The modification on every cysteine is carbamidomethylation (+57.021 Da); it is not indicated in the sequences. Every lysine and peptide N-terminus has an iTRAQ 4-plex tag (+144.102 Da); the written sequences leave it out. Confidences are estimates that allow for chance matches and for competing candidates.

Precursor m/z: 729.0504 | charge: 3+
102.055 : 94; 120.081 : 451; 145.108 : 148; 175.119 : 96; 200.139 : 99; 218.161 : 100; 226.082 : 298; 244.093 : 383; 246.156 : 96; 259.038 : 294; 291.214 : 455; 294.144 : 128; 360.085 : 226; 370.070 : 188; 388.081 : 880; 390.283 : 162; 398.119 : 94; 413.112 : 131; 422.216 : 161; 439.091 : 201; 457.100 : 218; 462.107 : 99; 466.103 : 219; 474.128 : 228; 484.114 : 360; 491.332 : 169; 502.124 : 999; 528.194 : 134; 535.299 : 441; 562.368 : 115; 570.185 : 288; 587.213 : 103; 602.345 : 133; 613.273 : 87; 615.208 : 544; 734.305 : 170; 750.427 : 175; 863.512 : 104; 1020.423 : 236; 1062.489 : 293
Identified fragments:
mz,ion
102.055,immonium E
120.081,immonium F
145.108,cleaved tag
291.214,y1
390.283,y2
422.216,b2
491.332,y3
528.194,internal PDEAD
535.299,b3
562.368,y4
750.427,y6
863.512,y7
1062.489,b8
Match: NYIPDEADFLLGMATVK (confidence 0.99)
PTMs: only the fixed ones
Monoisotopic mass: 2184.1380 Da
Precursor mass error: -4.0 ppm
Cleavages seen: 9 of 16
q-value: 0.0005
Protein: Caspase-8 (Casp8, O89110)
Position in protein: 393-409
Organism: Mus musculus
Observed mass: 2184.129 Da

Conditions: organism=Mus musculus. Conditions of this sample: material: sperm; itraq mix: Cmtm4 knockout and wild type. Proteolysis: trypsin. Analysis was carried out on Q Exactive.